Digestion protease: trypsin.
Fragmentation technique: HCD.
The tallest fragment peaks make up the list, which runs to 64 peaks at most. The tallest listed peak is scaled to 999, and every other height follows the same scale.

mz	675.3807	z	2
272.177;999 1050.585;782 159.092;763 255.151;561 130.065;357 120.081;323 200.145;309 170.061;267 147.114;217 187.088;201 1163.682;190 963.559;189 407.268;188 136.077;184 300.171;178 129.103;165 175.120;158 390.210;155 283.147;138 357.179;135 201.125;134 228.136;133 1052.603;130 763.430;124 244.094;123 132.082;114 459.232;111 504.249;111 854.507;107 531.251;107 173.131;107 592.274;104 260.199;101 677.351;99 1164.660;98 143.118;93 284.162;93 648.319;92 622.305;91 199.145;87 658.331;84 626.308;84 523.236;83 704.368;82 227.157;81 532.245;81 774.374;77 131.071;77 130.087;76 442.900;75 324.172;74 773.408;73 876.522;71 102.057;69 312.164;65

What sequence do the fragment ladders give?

The neutral mass is 1348.747 Da for the 2+ precursor at m/z 675.3807.

y ions: C-terminus first, starting mass water plus a proton (19.018):
y1 147.114: +128.096 = K
y2 260.199: +113.085 = L/I
y3 407.268: +147.069 = F
y 763.430: +356.162 = a stretch that the mass alone does not identify
y 876.522: +113.092 = L/I
y 963.559: +87.037 = S
y 1050.585: +87.026 = S
y 1163.682: +113.097 = L/I
Delta (MH+ - last y): 186.07 = W

Putting the steps together: WLSSL{356.162}FLK. This is not a full sequence. L = Leu or Ile.

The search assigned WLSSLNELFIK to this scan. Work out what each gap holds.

356.162: NEL, 356.170 by calculation
Its calculated mass is 1348.739 Da, and the precursor gives 1348.747.

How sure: very high
Marked peaks: 272.177 = a2; 1050.585 = y9; 159.092 = imm W; 120.081 = imm F; 147.114 = y1; 1163.682 = y10; 963.559 = y8; 407.268 = y3; 300.171 = b2; 129.103 = y1-H2O; 357.179 = int. LNE; 201.125 = int. LS; 228.136 = int. LN; 763.430 = y6; 244.094 = int. NE; 504.249 = int. NELF; 173.131 = int. LS-CO; 260.199 = y2; 130.087 = y1-NH3; 876.522 = y7; 102.057 = imm E